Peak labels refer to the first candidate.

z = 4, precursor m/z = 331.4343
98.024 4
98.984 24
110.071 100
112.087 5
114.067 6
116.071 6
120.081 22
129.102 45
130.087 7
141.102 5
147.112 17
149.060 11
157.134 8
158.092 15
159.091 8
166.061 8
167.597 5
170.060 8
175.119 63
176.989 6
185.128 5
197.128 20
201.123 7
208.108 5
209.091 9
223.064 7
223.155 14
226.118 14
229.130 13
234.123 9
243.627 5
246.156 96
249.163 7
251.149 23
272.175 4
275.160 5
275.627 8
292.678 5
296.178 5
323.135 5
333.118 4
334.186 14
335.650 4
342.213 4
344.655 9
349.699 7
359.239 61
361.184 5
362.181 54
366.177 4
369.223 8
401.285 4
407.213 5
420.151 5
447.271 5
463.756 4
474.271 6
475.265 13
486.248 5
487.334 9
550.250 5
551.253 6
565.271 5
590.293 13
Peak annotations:
- y1+ +R, 175.119
- y2+ +A, 246.156
- y3+ +L, 359.239
- y4+ +K, 487.334
- y1-NH3+, 158.092
- y2-NH3+, 229.130
- y3-NH3+, 342.213
- y5-NH3++, 292.678
- y6-NH3++, 349.699
- y7-NH3++, 407.213
- y8-NH3++, 463.756
- b3-H2O+, 362.181
- b4-H2O+, 475.265
- b5-H2O+, 590.293
- int. LA-CO, 157.134
- int. LA, 185.128
- int. LH-CO, 223.155
- int. LH, 251.149
- int. HLD, 366.177
- immonium H, 110.071
- immonium R-NH3, 112.087
ID: ELHLDNNKLAR
Match confidence: 0.90
Close rivals: nothing close
PTMs: none
Chemical formula: C56H95N19O18
Monoisotopic mass: 1321.7102 Da
Precursor mass error: -1.6 ppm
Intensity explained: 58%
Cleavages seen: 4 of 10
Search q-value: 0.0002
Protein match: Biglycan (BGN, P21810)
Protein's organism: Homo sapiens
Order not shown by the fragments: E1-N7

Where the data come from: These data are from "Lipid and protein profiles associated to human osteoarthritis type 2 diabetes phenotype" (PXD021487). Organism: Homo sapiens. Cartilage proteins digested with trypsin; peptides trapped and separated on a PepMap C18 nano column (180 min acetonitrile gradient), Q Exactive positive mode DDA top-10; label-free quantification in Proteome Discoverer 2.2. Conditions of this sample: material: cartilage tissue; clinical group: osteoarthritis; extract: tryptic peptide digest. The protein sample was treated with trypsin for digestion. Tandem mass spectra were obtained on Q Exactive by means of HCD fragmentation.